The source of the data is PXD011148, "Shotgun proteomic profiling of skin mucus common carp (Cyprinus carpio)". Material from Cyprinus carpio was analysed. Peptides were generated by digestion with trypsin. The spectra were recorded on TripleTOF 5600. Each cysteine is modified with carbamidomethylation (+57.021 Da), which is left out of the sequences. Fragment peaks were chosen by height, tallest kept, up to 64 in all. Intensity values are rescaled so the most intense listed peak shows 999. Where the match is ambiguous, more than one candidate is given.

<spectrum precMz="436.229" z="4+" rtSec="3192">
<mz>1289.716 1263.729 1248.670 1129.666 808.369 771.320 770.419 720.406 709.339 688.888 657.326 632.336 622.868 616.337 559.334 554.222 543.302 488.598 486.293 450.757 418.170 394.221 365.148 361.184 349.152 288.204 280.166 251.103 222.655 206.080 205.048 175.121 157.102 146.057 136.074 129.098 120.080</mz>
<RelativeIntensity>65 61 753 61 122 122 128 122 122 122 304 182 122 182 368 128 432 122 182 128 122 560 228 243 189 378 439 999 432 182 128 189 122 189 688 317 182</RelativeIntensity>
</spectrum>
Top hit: DYSKYNAILDDLRR [99%]
Modified residues: none
Elemental formula: C76H120N22O25
Intensity explained: 64%
Backbone bonds with an ion: 9 of 13
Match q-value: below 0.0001
Residues whose order the peaks leave open: D1-Y2, A7-I8, L9-D10, L12-R13
Assignments: 136.074: immonium Y | 175.121: y1 | 222.655: y3++ | 251.103: a2 | 280.166: y4++ | 394.221: y6++ | 486.293: y8++ | 488.598: y12+++ | 543.302: y9++ | 559.334: y4 | 616.337: y10-NH3++ | 657.326: y5-NH3 | 688.888: y11++ | 770.419: y6-NH3 | 771.320: b6 | 1248.670: y10